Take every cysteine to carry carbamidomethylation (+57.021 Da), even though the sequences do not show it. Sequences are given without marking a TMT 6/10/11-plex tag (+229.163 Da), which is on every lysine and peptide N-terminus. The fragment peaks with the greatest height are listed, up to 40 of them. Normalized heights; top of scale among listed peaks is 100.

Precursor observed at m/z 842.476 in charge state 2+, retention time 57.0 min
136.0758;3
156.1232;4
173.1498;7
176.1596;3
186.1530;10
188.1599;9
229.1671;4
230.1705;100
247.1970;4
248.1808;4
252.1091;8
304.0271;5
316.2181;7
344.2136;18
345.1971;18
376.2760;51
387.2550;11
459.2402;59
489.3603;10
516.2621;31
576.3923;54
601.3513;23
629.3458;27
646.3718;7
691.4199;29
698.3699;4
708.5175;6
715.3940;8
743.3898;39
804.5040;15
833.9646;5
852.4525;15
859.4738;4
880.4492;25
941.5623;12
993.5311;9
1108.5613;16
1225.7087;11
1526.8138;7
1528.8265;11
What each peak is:
| m/z | ion |
|---|---|
| 230.1705 | intact tag |
| 252.1091 | NH internal |
| 316.2181 | a1 |
| 344.2136 | b1 |
| 376.2760 | y1 |
| 459.2402 | b2 |
| 489.3603 | y2 |
| 516.2621 | b3 |
| 576.3923 | y3 |
| 601.3513 | a4 |
| 629.3458 | b4 |
| 691.4199 | y4 |
| 715.3940 | a5 |
| 743.3898 | b5 |
| 804.5040 | y5 |
| 833.9646 | p-NH3++ |
| 852.4525 | a6 |
| 880.4492 | b6 |
| 941.5623 | y6 |
| 993.5311 | b7 |
| 1108.5613 | b8 |
| 1225.7087 | y9 |
Sequences that fit:
  NDGLNHLDSLK [99%]
Formula: C67[13C]8H124N18[15N]2O23
Termini: one end was not made by the enzyme
Order not shown by the fragments: none

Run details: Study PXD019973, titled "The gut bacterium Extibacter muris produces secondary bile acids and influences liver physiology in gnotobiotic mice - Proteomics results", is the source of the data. Sampled organism(s): Mus musculus. Recorded for this sample: material: liver. The protease used was trypsin. Spectrometer: Q Exactive HF.